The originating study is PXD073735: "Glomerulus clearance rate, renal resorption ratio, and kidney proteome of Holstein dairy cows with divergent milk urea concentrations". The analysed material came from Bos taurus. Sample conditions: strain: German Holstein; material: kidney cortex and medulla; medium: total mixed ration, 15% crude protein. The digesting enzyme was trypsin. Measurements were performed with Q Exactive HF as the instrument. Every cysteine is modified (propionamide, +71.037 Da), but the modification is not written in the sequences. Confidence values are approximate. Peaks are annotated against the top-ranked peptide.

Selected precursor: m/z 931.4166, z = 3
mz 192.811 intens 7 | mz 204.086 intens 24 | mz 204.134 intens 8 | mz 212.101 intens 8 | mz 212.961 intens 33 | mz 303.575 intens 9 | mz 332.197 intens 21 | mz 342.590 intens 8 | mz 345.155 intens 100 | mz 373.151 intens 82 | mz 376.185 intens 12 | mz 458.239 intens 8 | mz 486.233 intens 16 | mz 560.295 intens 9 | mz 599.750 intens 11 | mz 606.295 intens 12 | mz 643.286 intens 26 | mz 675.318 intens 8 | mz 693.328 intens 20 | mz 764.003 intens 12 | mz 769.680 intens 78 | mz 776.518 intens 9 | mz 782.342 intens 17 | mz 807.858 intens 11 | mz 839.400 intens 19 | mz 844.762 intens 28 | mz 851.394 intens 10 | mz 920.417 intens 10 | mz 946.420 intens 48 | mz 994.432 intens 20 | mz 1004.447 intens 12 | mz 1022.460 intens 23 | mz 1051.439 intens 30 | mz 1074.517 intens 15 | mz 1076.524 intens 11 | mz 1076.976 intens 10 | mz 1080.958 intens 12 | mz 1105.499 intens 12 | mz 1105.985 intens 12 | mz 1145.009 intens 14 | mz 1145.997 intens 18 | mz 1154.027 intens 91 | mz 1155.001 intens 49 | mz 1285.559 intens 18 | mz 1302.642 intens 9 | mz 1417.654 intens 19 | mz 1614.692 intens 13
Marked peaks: [(782.342, "y6"), (994.432, "y8 +PD"), (1051.439, "y9 +G"), (1285.559, "y11 +PH"), (643.286, "y11^2+"), (1614.692, "y14 +PMT"), (807.858, "y14^2+"), (1076.976, "y20^2+"), (1105.499, "y21^2+ +G"), (1154.027, "y22^2+ +P"), (373.151, "b4"), (486.233, "b5 +L"), (1145.009, "y22-H2O^2+"), (1074.517, "b12-NH3"), (345.155, "a4"), (458.239, "a5"), (212.101, "int(PGG)")]
Candidate sequences:
* [Gln->pyro-Glu]-QGGFLPGGGSLHSPMTPHGPDANCFEK: 90%
Modifications: cyclisation to pyroglutamate on the N-terminus | Monoisotopic mass: 2791.2483 Da | Precursor error: -7.3 ppm | Share of listed intensity explained: 47% | Bond coverage: 9 of 26 | Protein: Homogentisate 1,2-dioxygenase (HGD, A0A3Q1N7G4) | Residues: 421-447 | Precursor neutral mass: 2791.228 Da | Order not fixed by the main ion series: Q1-F4, G8-S13, P14-T16, P17-H18, P20-D21, A22-K27